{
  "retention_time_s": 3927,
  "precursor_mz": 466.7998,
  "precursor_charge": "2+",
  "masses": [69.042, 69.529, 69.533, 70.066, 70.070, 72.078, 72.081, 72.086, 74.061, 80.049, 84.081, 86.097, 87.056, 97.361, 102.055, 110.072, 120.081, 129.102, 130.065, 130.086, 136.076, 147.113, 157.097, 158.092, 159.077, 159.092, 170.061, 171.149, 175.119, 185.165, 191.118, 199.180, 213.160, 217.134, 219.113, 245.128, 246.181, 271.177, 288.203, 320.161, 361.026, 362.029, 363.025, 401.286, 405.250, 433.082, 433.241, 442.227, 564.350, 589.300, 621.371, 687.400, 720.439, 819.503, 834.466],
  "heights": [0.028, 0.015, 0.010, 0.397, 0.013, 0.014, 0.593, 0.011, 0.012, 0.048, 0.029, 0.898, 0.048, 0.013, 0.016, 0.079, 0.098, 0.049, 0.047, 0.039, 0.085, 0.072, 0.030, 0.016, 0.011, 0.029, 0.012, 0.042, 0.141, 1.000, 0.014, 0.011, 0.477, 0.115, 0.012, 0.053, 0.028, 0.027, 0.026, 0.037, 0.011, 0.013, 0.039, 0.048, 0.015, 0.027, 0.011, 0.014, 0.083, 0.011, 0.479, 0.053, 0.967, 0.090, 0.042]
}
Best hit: LVVGYILR 0.99
Molecular formula: C45H77N11O10
Calculated mass: 931.5855 Da
Precursor error: -0.5 ppm
Explained intensity: 77%
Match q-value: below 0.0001
Protein: Oxidoreductase domain protein (Pden_2957, A1B697)
Protein positions: 113-120
Measured neutral mass: 931.585 Da
Residues the ladder does not order: none
Fragment ions:
y1 175.119
y2 288.203
y3 401.286
y4 564.350
y5 621.371
y6 720.439
y7 819.503
b2 213.160
y1-17 158.092
y2-17 271.177
a2 185.165
internal VG-28 129.102
internal VG 157.097
internal VGY 320.161
internal VGYI 433.241
imm(V) 72.081
imm(L/I) 86.097
imm(Y) 136.076

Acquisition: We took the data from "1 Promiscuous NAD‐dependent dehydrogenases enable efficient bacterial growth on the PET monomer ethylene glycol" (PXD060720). Material from Paracoccus denitrificans SD1 was analysed. Sample conditions: material: cells. For digestion, trypsin was used. The mass spectrometer used was Orbitrap Exploris 480, with HCD as the fragmentation method.